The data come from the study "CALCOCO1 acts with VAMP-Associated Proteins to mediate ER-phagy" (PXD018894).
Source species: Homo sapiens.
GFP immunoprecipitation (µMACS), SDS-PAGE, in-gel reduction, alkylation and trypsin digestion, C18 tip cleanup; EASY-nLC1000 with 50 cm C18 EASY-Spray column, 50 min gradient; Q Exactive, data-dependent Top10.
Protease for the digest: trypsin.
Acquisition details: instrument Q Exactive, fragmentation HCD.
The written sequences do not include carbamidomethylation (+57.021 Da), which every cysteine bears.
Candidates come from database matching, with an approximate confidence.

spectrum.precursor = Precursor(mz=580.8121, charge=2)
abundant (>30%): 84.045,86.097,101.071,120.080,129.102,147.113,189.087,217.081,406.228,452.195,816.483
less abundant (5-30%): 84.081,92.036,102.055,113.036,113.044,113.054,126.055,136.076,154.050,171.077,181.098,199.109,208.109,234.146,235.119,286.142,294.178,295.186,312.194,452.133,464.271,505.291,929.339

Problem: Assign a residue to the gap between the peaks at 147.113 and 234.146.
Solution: Difference 87.033, in line with serine (S) (residue mass 87.032).

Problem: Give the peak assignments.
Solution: 147.113 y1 +K | 234.146 y2 +S | 406.228 y4 +TA | 505.291 y5 +V | 816.483 y8 +PTL | 217.081 b2 +SE | 129.102 y1-H2O | 189.087 a2 | 294.178 PTL-H2O internal | 312.194 PTL internal | 84.045 imm. E-H2O | 84.081 imm. K-NH3 | 86.097 imm. L/I | 101.071 imm. Q | 102.055 imm. E

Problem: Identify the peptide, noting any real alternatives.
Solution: SEQPTLVTASK (prob. 0.99)

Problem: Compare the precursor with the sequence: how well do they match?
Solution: Expected m/z 580.8115; deviation +1.0 ppm.

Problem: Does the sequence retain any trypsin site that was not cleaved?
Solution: None were missed.

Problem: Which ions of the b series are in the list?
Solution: b2.

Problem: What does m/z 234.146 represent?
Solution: The ion y2 accounts for m/z 234.146: the last 2 residues (SK), charge 1+.